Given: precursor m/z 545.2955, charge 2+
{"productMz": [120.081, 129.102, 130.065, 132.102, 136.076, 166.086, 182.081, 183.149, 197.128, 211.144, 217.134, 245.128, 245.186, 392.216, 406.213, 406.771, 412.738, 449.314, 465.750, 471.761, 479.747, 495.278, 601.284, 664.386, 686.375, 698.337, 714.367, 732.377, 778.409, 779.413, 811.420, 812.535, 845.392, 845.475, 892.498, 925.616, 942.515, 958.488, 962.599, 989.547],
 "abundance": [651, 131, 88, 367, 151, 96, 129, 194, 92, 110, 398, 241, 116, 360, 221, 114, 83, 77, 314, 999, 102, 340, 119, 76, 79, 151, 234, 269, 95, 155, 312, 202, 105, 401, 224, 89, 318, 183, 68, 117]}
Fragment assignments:
- 471.76: y8++
- 120.08: immonium F
- 217.13: a2+
- 132.10: y1+
- 942.52: y8+
- 732.38: y6+
- 245.13: b2+
- 714.37: y6-H2O+
- 183.15: internal PL-CO
- 958.49: b8+
- 698.34: internal PLDKDE
- 245.19: y2+
- 211.14: internal PL
- 479.75: b8++
Top hit: FPLDKDELL - very strong
Modifications: none; Elemental formula: C51H80N10O16; Calculated monoisotopic mass: 1088.5754 Da; Precursor mass error: +1.0 ppm; Intensity explained: 51%; Bonds covered: 5 of 8; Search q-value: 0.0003; Protein: WD repeat- and FYVE domain-containing protein 4 (WDFY4, Q6ZS81); Position in protein: 177-185; Stretches of unproven order: D4-E7

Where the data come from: Sample from Homo sapiens. Note that the peptides were measured with no protease digestion. Fragment spectra were generated by HCD and measured on Orbitrap Fusion Lumos.